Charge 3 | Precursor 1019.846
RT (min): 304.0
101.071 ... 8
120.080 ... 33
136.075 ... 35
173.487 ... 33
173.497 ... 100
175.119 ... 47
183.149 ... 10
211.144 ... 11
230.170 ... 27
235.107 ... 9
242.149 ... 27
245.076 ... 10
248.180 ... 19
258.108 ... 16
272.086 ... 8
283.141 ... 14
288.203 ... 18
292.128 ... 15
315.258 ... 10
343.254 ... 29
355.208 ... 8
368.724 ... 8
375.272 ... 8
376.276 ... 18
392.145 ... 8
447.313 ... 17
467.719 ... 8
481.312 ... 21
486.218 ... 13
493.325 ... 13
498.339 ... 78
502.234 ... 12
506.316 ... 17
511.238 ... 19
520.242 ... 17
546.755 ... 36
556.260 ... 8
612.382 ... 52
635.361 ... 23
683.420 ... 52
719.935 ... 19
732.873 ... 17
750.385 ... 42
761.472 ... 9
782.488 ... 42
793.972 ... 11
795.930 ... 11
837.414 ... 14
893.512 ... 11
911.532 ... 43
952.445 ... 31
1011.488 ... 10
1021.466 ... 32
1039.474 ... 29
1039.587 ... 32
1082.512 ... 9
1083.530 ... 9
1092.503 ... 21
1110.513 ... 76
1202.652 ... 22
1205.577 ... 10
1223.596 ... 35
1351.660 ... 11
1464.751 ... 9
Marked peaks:
* 175.119 = y1 +R
* 288.203 = y2 +L
* 498.339 = y4 +PL
* 612.382 = y5 +N
* 683.420 = y6 +A
* 782.488 = y7 +V
* 911.532 = y8 +E
* 1039.587 = y9 +Q
* 1202.652 = y10 +Y
* 732.873 = y12++ +DF
* 343.254 = b1 +[TMT6plex]-I
* 506.316 = b2 +Y
* 635.361 = b3 +E
* 750.385 = b4 +D
* 837.414 = b5 +S
* 952.445 = b6 +D
* 1039.474 = b7 +S
* 1110.513 = b8 +A
* 1223.596 = b9 +L
* 1351.660 = b10 +Q
* 1464.751 = b11 +L
* 481.312 = y4-NH3
* 893.512 = y8-H2O
* 1021.466 = b7-H2O
* 1092.503 = b8-H2O
* 1205.577 = b9-H2O
* 315.258 = a1
* 1011.488 = a7
* 1082.512 = a8
* 183.149 = internal-PL-CO
* 211.144 = internal-PL
* 242.149 = internal-LQ
* 245.076 = internal-ED
* 258.108 = internal-QE
* 283.141 = internal-ANP
* 292.128 = internal-YQ
* 392.145 = internal-EDF
* 486.218 = internal-QLED
* 520.242 = internal-YQEV
* 101.071 = imm. Q
* 120.080 = imm. F
* 136.075 = imm. Y
* 230.170 = whole tag
What it could be:
1. [TMT6plex]-IYEDSDSALQLEDFYQEVANPLLR (very strong, 99%)
PTMs: a TMT 6/10/11-plex tag on the N-terminus; Share of listed intensity explained: 74%; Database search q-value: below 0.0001; Observed mass: 3056.516 Da; Order taken from the database: D13-F14, P21-L22

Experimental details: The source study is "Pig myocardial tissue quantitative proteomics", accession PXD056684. Source species: Sus scrofa domesticus. Conditions of this sample: strain: Large White; material: myocardial tissue. Enzymatic digestion was performed using trypsin. Fragmentation: HCD; instrument: Orbitrap Fusion.